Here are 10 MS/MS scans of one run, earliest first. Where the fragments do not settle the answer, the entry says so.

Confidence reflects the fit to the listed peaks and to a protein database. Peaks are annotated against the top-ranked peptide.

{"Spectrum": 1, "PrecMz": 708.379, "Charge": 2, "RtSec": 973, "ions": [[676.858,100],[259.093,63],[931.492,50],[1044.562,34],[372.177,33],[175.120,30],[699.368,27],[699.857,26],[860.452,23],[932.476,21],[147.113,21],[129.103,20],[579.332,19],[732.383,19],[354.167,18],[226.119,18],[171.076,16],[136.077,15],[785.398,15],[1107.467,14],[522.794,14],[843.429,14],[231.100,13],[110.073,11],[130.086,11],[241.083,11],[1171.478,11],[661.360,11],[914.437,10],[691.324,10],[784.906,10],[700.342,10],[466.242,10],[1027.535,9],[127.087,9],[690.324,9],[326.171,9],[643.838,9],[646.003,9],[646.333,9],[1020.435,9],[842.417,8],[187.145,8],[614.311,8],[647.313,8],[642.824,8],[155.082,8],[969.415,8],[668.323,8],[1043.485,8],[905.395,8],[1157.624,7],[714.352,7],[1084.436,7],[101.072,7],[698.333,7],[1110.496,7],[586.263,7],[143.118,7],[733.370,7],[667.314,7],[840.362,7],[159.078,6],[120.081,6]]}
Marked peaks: y1 = 147.113; y5 = 661.360; y6 = 732.383; y7 = 860.452; y8 = 931.492; y8^2 = 466.242; y9 = 1044.562; y9^2 = 522.794; y10^2 = 579.332; b2 = 259.093; b3 = 372.177; y1-H2O = 129.103; y1-NH3 = 130.086; y7-NH3 = 843.429; y9-NH3 = 1027.535; b2-H2O = 241.083; b3-H2O = 354.167; a2 = 231.100; precursor-H2O^2 = 699.368; precursor-NH3^2 = 699.857; Q immonium = 101.072
Peptide call: EEILAQAK(+14.02)ENEK
Reliability: low
Close rivals: EEILAQAKENE(+14.02)K - very low; EEILAQAKE(+14.02)NEK - very low
These differ only in where the modification sits.

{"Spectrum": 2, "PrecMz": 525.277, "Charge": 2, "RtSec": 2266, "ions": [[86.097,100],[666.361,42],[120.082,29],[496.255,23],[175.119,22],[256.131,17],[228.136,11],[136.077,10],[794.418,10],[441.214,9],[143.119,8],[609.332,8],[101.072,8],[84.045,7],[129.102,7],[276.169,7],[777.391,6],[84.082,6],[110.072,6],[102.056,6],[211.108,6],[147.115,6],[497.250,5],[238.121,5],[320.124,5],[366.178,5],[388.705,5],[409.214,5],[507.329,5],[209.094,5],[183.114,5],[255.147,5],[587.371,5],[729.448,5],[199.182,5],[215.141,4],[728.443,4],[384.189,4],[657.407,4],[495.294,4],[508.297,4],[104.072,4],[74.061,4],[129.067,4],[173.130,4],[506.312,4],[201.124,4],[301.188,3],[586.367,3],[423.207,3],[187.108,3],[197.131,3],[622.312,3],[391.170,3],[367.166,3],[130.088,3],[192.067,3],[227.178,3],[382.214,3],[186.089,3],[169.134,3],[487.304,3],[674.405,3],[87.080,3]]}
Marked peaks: y1 = 175.119; y4 = 496.255; y5 = 609.332; y6 = 666.361; y7 = 794.418; b2 = 256.131; b3 = 384.189; b4 = 441.214; y7-NH3 = 777.391; y7-H2O^2 = 388.705; b2-H2O = 238.121; b3-H2O = 366.178; b3-NH3 = 367.166; a2 = 228.136; int IS-CO = 173.130; int IS-H2O = 183.114; int QG = 186.089; int IS = 201.124; Q-NH3 immonium = 84.045; L/I immonium = 86.097; Q immonium = 101.072; F immonium = 120.082
Peptide call: (+27.99)-NLQGISSFR
Reliability: fairly high

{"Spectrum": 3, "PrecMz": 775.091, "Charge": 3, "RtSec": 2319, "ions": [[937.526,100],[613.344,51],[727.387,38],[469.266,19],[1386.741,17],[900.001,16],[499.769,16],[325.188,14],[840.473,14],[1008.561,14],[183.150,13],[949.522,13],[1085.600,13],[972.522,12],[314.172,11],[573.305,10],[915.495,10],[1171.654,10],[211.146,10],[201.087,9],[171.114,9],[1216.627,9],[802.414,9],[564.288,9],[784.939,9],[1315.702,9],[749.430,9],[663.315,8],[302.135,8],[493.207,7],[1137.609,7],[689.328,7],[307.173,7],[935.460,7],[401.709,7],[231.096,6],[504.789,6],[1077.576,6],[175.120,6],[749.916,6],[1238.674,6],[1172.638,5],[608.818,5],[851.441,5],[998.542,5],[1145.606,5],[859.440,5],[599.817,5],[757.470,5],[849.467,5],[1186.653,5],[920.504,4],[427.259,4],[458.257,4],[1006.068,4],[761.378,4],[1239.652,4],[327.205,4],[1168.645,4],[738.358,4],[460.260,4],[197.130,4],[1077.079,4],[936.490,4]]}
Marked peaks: y1 = 175.120; y5 = 613.344; y5^2 = 307.173; y6 = 727.387; y7 = 840.473; y8 = 937.526; y8^2 = 469.266; y9 = 1008.561; y9^2 = 504.789; y10 = 1137.609; y11 = 1238.674; y19^2 = 1077.079; b2 = 171.114; b6 = 663.315; b8 = 859.440; b9 = 972.522; b10 = 1085.600; b11 = 1186.653; b12 = 1315.702; b13 = 1386.741; y8-NH3 = 920.504; b11-H2O = 1168.645; int PL-CO = 183.150; int PV = 197.130; int EA = 201.087; int PL = 211.146; int TEA = 302.135; int PLN = 325.188; int PEEH = 493.207; int PEEHPV = 689.328; y19^2 M+1 = 1077.576
Peptide call: VAPEEHPVLLTEAPLNPK(+27.99)ANR
Reliability: fairly high

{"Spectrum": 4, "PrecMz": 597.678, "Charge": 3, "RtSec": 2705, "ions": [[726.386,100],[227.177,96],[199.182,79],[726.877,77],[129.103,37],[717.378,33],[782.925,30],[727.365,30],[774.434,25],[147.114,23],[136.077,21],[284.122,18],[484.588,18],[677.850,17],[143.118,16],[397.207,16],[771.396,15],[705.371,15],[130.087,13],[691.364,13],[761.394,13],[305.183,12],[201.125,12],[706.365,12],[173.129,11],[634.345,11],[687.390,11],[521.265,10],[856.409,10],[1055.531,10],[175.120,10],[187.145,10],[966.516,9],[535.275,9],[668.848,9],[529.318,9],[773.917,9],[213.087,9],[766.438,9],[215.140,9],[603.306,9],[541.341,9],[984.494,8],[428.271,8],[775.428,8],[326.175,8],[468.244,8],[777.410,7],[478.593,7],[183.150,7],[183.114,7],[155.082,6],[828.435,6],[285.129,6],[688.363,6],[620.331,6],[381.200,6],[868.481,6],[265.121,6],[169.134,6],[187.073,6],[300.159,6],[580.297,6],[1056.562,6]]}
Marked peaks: y1 = 147.114; y3 = 305.183; y5 = 521.265; y6 = 620.331; y7 = 691.364; y8 = 828.435; y9 = 984.494; y10 = 1055.531; y13^2 = 677.850; y14^2 = 726.386; y14^3 = 484.588; y15^2 = 782.925; b2 = 227.177; y1-H2O = 129.103; y1-NH3 = 130.087; y6-NH3 = 603.306; y9-H2O = 966.516; y13-H2O^2 = 668.848; y14-H2O^2 = 717.378; y15-H2O^2 = 773.917; a2 = 199.182; int PG = 155.082; int GE = 187.073; int GEL = 300.159
Peptide call: LLLPGELAK(+27.99)HAVSEGTK
Reliability: medium

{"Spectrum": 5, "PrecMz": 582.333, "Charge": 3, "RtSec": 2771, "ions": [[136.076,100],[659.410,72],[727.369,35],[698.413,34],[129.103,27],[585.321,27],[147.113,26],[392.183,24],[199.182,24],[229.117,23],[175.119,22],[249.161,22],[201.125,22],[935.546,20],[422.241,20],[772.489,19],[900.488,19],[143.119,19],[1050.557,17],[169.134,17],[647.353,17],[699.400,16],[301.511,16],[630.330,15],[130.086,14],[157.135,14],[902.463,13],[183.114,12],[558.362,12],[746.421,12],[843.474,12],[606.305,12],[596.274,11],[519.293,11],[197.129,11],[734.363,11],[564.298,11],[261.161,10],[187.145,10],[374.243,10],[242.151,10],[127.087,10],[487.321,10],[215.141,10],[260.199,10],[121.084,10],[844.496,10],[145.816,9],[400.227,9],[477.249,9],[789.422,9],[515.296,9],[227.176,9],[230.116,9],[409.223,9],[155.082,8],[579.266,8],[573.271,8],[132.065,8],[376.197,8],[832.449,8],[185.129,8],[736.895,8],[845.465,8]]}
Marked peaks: y1 = 147.113; y4 = 519.293; y5 = 647.353; y6 = 746.421; y7 = 843.474; y7^2 = 422.241; y8 = 900.488; b2 = 185.129; b5 = 585.321; b6 = 698.413; b7 = 845.465; y1-H2O = 129.103; y1-NH3 = 130.086; y5-NH3 = 630.330; a2 = 157.135
Peptide call: IAK(+14.02)EEIFGPVQQIMK
Reliability: low
Close rivals: IAKE(+14.02)EIFGPVQQIMK - very low; IAKEE(+14.02)IFGPVQQIMK - very low
These differ only in where the modification sits.

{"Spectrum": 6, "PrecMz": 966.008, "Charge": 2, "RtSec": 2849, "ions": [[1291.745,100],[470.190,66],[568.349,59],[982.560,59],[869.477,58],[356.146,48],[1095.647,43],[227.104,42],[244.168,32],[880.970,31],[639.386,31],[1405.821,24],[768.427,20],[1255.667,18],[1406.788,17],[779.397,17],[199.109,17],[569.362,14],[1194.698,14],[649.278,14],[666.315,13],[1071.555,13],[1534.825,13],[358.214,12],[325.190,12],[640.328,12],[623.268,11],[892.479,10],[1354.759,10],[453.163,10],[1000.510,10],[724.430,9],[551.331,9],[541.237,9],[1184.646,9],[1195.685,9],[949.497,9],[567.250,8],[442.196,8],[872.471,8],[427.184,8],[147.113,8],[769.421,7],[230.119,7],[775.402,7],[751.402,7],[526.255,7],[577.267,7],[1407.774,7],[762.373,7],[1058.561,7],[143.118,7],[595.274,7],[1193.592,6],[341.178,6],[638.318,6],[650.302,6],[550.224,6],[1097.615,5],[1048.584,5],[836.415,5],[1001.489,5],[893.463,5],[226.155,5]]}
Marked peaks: y1 = 147.113; y9 = 1000.510; y10 = 1071.555; y11 = 1184.646; y12 = 1255.667; y13 = 1354.759; y14^2 = 751.402; b5 = 577.267
Peptide call: TVDNFVALATGEK(+14.02)GFGYK
Reliability: very low
Close rivals: TVDNFVALATGE(+14.02)KGFGYK - very low
These differ only in where the modification sits.

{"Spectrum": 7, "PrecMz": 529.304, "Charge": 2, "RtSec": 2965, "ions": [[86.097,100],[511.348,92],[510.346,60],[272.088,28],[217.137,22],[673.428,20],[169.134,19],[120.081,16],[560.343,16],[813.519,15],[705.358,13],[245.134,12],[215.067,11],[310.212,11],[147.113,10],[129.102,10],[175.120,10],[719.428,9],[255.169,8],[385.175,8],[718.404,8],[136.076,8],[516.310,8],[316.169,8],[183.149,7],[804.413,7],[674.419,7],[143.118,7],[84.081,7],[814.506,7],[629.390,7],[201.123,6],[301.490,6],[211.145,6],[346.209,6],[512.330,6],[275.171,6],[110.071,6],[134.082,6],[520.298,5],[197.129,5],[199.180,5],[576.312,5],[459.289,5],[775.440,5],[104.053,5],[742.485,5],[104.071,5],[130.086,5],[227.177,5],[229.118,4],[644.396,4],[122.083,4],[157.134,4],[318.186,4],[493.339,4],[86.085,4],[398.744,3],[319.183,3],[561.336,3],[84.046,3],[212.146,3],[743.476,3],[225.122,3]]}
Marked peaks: y1 = 147.113; y3 = 275.171; y4 = 346.209; y5 = 459.289; y6 = 560.343; y7 = 673.428; b2 = 215.067; b3 = 272.088; b4 = 385.175; y1-H2O = 129.102; y1-NH3 = 130.086; y2-NH3 = 201.123; precursor-H2O^2 = 520.298; E-H2O immonium = 84.046; K-NH3 immonium = 84.081; L/I immonium = 86.097
Peptide call: (+27.99)-EGGLLTLAGAK
Reliability: fairly high

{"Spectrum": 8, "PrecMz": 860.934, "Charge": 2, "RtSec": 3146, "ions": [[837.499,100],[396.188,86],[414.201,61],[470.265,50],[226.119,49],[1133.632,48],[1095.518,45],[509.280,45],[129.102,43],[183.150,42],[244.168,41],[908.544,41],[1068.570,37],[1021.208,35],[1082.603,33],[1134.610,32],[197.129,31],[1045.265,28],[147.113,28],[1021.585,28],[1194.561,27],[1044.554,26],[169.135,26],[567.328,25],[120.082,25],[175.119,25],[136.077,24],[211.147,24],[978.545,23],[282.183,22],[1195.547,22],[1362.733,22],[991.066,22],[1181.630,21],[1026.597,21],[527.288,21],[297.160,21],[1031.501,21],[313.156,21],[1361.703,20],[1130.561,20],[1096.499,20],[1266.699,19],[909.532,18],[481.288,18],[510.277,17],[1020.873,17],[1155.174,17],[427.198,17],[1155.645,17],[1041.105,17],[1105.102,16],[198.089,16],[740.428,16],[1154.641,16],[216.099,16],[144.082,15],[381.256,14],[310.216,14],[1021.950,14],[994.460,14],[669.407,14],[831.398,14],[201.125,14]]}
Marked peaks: y1 = 147.113; y2 = 244.168; y4 = 470.265; y7 = 831.398; y8 = 994.460; y9 = 1095.518; y10 = 1194.561; b3 = 313.156; b4 = 414.201; b5 = 527.288; y1-H2O = 129.102; b4-H2O = 396.188; b5-H2O = 509.280; Y immonium = 136.077
Peptide call: (+27.99)-GINTLVTYDM(+15.99)VPEPK
Reliability: fairly high

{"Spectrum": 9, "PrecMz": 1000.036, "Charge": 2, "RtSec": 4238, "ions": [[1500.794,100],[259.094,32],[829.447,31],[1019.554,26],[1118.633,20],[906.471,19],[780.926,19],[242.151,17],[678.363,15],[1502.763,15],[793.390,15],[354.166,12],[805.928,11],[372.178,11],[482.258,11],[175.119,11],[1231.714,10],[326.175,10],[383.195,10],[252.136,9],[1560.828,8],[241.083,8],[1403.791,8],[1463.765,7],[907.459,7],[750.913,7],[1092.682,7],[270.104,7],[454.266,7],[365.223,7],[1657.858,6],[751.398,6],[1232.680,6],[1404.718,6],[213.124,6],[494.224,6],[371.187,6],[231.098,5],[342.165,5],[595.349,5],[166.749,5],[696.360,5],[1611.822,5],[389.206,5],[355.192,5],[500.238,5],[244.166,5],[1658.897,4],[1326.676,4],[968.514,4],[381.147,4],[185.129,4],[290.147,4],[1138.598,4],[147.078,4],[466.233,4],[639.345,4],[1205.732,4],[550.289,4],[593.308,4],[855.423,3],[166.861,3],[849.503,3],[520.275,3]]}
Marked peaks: y1 = 175.119; y7 = 855.423; y8 = 968.514; y13 = 1463.765; y14 = 1560.828; y14^2 = 780.926; y15^2 = 829.447; b2 = 213.124; b3 = 342.165; b13-H2O = 1326.676; a2 = 185.129
Peptide call: (+27.99)-AIEPPPLDAVIEAEHTLR
Reliability: very low

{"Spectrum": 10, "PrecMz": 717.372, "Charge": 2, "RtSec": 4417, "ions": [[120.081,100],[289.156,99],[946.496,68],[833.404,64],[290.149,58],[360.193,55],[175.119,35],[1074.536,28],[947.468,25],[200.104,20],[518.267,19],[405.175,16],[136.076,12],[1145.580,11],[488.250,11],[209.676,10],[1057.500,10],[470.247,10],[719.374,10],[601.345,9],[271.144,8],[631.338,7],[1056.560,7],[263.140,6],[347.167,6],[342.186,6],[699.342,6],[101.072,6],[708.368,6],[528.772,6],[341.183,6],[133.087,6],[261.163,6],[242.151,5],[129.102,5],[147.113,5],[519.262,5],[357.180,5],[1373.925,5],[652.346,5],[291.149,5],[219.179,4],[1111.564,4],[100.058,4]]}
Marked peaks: y1 = 175.119; y2 = 290.149; y3 = 405.175; y4 = 518.267; y5 = 631.338; y7 = 833.404; y8 = 946.496; y9 = 1074.536; y10 = 1145.580; b2 = 289.156; b3 = 360.193; b4 = 488.250; b5 = 601.345; y9-NH3 = 1057.500; y9-H2O^2 = 528.772; b2-H2O = 271.144; b3-H2O = 342.186; b4-H2O = 470.247; b6-NH3 = 699.342; a2 = 261.163; precursor-H2O^2 = 708.368; int AQ = 200.104; int QL = 242.151; int QLD = 357.180; Q immonium = 101.072; F immonium = 120.081
Peptide call: (+27.99)-IFAQLDSIIDDR
Reliability: fairly high

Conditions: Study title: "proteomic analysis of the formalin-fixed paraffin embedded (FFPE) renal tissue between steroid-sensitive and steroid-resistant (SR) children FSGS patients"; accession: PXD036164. Organism of origin: Homo sapiens. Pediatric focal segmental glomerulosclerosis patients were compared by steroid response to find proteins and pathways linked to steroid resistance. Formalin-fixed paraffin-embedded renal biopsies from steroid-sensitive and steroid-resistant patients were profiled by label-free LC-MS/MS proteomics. Experimental condition: material: kidney biopsy, formalin-fixed paraffin-embedded; clinical group: focal segmental glomerulosclerosis (children). Peptides were generated by digestion with trypsin. The instrument in this experiment was Q Exactive HF; ions were fragmented by HCD.